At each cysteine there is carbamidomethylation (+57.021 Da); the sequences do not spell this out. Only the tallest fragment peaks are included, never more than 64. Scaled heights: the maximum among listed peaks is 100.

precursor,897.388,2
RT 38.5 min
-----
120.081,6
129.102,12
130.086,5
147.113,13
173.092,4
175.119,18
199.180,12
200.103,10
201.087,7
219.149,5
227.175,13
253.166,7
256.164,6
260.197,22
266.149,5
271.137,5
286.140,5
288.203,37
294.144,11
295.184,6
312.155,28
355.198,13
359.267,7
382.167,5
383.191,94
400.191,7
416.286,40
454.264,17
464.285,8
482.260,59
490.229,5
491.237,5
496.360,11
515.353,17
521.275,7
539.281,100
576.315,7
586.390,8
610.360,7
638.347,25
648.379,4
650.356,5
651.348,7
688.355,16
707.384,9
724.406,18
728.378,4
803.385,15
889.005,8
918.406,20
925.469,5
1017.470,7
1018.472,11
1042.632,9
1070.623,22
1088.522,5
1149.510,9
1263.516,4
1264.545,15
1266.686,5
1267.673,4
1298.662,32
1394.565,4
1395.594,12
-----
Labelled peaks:
y_1+	175.119
y_2+	288.203
y_6+	688.355
y_7+	803.385
y_8+	918.406
y_9+	1017.470
y_12+	1394.565
b_2+	201.087
b_4-H2O+	382.167
a_2+	173.092
Likeliest peptide: EAAQMDMVN(deam)DGVEDLR [90%]
Chemical formula: C71H116N20O30S2
Calculated mass: 1792.7608 Da
Share of listed intensity explained: 14%
Backbone bonds with an ion: 8 of 15
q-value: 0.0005
Protein's organism: Mus musculus
Observed mass: 1792.761 Da

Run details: In terms of species, the sample is from Mus musculus. Proteolytic enzyme: trypsin. Data were collected with HCD fragmentation on Orbitrap Fusion Lumos.